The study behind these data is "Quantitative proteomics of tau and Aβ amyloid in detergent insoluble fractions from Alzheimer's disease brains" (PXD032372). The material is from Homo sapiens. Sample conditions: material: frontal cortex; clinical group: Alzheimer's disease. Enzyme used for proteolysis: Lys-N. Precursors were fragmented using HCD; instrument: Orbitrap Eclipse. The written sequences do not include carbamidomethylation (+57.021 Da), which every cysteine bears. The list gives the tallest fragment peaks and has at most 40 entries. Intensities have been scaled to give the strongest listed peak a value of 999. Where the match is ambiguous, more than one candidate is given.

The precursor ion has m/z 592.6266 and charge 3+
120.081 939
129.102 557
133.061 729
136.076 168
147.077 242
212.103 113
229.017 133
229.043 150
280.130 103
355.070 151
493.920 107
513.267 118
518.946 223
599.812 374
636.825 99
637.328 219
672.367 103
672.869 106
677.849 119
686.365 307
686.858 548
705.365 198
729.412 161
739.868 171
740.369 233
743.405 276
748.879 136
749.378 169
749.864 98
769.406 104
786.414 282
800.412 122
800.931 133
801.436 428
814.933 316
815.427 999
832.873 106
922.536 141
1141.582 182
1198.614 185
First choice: KNIGRDTPTSAGPNSFN 90%
PTMs: none
Calculated mass: 1774.8598 Da
Share of listed intensity explained: 34%
Bonds covered: 5 of 16
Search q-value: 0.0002
Species: Homo sapiens
Observed mass: 1774.858 Da
Residues the ladder does not order: K1-A11, P13-N14
Peaks accounted for: 120.081 = imm. F | 133.061 = y1 | 599.812 = b12^2+ | 740.369 = b15-NH3^2+ | 705.365 = b14^2+ | 1198.614 = b12 | 1141.582 = b11 | 739.868 = b15-H2O^2+ | 749.378 = b15^2+ isotope | 748.879 = b15^2+ | 280.130 = y2